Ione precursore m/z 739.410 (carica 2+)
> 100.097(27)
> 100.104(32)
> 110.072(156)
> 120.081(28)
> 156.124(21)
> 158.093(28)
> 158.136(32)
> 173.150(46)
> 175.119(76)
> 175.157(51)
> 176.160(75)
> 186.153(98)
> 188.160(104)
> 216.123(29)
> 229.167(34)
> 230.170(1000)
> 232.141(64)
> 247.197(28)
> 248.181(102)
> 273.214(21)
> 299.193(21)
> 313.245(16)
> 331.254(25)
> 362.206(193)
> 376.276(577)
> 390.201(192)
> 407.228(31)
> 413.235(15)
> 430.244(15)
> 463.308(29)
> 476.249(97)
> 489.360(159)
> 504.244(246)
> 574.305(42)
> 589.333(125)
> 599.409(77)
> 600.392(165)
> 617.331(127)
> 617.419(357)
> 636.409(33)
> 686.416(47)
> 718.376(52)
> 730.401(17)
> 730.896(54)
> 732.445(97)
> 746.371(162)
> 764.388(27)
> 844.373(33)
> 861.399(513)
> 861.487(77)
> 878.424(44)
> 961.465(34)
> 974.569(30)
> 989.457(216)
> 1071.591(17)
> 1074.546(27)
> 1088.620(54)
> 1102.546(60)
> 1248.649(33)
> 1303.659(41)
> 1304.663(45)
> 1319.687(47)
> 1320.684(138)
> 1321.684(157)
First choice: [TMT6plex]-C[Carbamidomethyl]NLEDQIK[TMT6plex] (high, 99%)
Modifications: a TMT 6/10/11-plex tag on the N-terminus, carbamidomethylation on C1 and a TMT 6/10/11-plex tag on K8
Calculated monoisotopic mass: 1476.8012 Da
Neutral mass: 1476.805 Da
Residues whose order the peaks leave open: none
Peak assignments: 230.170 whole tag, 362.206 a1+, 376.276 y1+, 390.201 b1+, 476.249 a2+, 489.360 y2+, 504.244 b2+, 589.333 a3+, 599.409 y3-H2O+, 600.392 y3-NH3+, 617.331 b3+, 617.419 y3+, 718.376 a4+, 730.401 prec-H2O++, 730.896 prec-NH3++, 732.445 y4+, 746.371 b4+, 844.373 b5-NH3+, 861.399 b5+, 861.487 y5+, 961.465 a6+, 974.569 y6+, 989.457 b6+, 1071.591 y7-NH3+, 1074.546 a7+, 1088.620 y7+, 1102.546 b7+

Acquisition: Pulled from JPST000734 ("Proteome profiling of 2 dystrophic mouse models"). Sample source (organism): Mus musculus. Sample conditions: strain: C57BL/6 background; material: tibialis anterior muscle; health: mixed: healthy and Duchenne muscular dystrophy models; multiplexed genotypes: wild type, mdx, mdx52 (3 mice each); fraction: IEF fraction 41. Protease for the digest: trypsin. Acquisition details: instrument Q Exactive, fragmentation HCD.